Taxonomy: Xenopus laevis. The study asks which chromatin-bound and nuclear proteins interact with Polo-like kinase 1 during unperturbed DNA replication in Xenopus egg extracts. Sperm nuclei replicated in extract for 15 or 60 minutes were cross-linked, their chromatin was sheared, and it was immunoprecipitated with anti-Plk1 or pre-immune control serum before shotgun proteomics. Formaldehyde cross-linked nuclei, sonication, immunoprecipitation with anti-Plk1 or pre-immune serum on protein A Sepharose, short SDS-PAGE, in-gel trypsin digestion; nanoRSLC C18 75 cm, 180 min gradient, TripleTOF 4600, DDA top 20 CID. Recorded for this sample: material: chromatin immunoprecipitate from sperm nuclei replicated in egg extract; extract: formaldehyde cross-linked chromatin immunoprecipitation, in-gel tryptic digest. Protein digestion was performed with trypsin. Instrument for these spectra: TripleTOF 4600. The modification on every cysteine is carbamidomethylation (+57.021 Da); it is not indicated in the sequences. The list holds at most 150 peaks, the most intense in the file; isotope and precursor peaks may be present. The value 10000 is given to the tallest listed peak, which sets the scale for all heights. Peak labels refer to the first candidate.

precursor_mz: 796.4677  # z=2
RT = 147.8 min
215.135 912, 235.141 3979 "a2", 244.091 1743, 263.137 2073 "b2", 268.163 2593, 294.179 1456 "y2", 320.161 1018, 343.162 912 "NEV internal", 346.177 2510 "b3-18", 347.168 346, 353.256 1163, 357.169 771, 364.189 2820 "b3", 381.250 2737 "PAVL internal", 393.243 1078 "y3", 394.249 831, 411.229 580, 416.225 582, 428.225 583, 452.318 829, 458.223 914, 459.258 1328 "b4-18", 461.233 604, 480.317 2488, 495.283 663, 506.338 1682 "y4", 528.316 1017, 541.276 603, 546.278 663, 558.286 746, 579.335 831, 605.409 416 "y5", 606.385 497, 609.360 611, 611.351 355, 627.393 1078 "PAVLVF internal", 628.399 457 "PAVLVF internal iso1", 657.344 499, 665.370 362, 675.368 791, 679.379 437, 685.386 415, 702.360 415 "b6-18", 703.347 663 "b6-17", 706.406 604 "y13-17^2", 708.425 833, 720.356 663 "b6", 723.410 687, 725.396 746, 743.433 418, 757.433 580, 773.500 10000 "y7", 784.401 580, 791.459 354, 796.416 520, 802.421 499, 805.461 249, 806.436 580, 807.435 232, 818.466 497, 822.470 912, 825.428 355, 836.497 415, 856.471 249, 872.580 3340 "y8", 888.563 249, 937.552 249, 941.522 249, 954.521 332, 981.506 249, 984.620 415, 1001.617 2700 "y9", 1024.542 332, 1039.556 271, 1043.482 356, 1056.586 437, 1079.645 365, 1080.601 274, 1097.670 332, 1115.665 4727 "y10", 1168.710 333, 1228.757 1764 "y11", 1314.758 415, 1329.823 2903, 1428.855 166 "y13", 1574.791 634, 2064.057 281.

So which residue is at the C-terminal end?
K, that is, lysine.

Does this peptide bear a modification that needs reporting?
Modifications to report: none.

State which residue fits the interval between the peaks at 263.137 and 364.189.
Gap 101.052: threonine (T), residue mass 101.048.

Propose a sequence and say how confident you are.
1. YVTLNEVPAVLVFK 99%

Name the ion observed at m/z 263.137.
mz=263.137; ion=b2; description=the first 2 residues (YV), charge 1+

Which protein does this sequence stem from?
Protein disulfide-isomerase TMX3 (tmx3, Q6GNG3), residues 191 to 204 (shared; other genes: 3).